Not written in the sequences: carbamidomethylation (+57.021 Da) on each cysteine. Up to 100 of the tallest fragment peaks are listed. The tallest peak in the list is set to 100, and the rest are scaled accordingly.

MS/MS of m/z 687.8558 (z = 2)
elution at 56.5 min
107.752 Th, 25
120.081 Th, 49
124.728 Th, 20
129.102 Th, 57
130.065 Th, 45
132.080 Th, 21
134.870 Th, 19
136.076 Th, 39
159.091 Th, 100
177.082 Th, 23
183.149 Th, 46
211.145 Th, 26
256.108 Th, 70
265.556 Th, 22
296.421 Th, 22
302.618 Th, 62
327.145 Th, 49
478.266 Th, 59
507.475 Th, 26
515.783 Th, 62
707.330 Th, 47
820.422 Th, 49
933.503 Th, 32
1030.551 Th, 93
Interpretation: WSAPLIDNPAYK (confidence 90%)
Modifications: none | Calculated monoisotopic mass: 1373.6980 Da | Precursor error: -0.7 ppm | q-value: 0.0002 | Precursor neutral mass: 1373.697 Da | Stretches of unproven order: W1-A3, D7-N8, P9-K12
Interpreted peaks: 478.27: y4, 707.33: y6, 820.42: y7, 933.50: y8, 1030.55: y9, 515.78: y9^2, 129.10: y1-H2O, 256.11: b2-H2O, 327.15: b3-H2O, 183.15: PL-CO internal, 211.15: PL internal, 136.08: imm(Y), 159.09: imm(W)

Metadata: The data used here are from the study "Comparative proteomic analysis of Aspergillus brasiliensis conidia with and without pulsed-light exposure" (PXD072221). In terms of species, the sample is from Aspergillus brasiliensis CBS 101740. Shotgun proteomics compared Aspergillus brasiliensis conidia exposed to a high-fluence pulsed-light treatment (xenon lamp) with untreated conidia, to assess molecular alterations such as oxidative damage. Four biological replicates per condition, label-free. Experimental condition: strain: CBS 101740; material: conidia; treatment: pulsed light; dose: 1.24 J/cm2. Protease for the digest: trypsin. Acquired on Q Exactive HF.